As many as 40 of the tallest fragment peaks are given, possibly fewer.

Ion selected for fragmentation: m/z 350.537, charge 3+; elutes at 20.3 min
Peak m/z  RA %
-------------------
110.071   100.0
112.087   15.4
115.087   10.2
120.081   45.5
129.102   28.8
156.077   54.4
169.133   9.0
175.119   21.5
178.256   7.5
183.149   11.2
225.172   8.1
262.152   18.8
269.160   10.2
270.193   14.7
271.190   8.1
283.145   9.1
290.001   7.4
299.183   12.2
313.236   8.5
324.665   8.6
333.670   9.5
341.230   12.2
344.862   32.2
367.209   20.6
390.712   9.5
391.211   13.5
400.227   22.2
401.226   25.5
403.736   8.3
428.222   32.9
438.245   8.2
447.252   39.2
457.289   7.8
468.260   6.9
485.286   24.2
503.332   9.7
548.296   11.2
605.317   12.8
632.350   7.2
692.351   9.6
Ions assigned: y1 at 175.119, y2 at 262.152, y7^2 at 390.712, y8^2 at 447.252, b2 at 270.193, b3 at 341.230, b5 at 485.286, b6 at 632.350, b8^2 at 438.245, y3-NH3 at 401.226, y4-NH3 at 548.296, y5-NH3 at 605.317, y6-NH3 at 692.351, b5-NH3 at 468.260, a3 at 313.236, a5 at 457.289, precursor-NH3^3 at 344.862, int. FRS at 391.211, imm(R-NH3) at 112.087, imm(F) at 120.081
Assignment: RLASGFRSR (confidence 99%)
Measured neutral mass: 1048.589 Da; Order not shown by the fragments: S4-G5

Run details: Material from Homo sapiens was analysed. Recorded for this sample: clinical group: acute myeloid leukemia; extract: HLA-bound peptides (immunoprecipitation). Was there a digestion step? No, the peptides were measured without protease treatment. Acquired with HCD fragmentation.